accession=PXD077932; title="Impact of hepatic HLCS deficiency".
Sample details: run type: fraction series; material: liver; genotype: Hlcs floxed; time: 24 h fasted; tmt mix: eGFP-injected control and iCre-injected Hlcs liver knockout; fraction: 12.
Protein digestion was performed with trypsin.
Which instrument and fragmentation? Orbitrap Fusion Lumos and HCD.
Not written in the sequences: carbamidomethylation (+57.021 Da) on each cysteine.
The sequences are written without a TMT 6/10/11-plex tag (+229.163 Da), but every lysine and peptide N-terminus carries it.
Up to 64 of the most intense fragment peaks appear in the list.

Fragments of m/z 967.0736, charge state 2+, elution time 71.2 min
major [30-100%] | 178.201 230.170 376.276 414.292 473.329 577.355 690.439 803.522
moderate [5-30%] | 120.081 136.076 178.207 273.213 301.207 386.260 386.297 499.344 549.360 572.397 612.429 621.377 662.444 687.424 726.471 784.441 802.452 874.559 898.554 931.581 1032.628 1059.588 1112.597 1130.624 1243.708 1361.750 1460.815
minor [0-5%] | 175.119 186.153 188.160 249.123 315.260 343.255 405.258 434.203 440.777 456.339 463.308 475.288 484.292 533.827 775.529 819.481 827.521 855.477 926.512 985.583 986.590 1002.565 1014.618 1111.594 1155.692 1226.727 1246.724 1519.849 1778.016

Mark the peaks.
{"376.28": "y1", "473.33": "y2", "572.40": "y3", "687.42": "y4", "802.45": "y5", "1002.57": "y7", "1059.59": "y8", "1130.62": "y9", "1243.71": "y10", "1519.85": "y12", "301.21": "b1", "414.29": "b2", "577.36": "b3", "690.44": "b4", "803.52": "b5", "874.56": "b6", "931.58": "b7", "1032.63": "b8", "1246.72": "b10", "1361.75": "b11", "1460.82": "b12", "784.44": "y5-H2O", "1014.62": "b8-H2O", "273.21": "a1", "386.30": "a2", "549.36": "a3", "662.44": "a4", "775.53": "a5", "136.08": "imm. Y", "230.17": "cleaved tag"}

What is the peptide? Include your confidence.
ALYILAGTVDDVPK 0.99

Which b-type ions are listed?
b1, b2, b3, b4, b5, b6, b7, b8, b10, b11 and b12.

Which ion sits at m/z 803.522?
It is b5 at m/z 803.522: the first 5 residues (ALYIL), charge 1+.

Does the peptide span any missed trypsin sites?
There are none.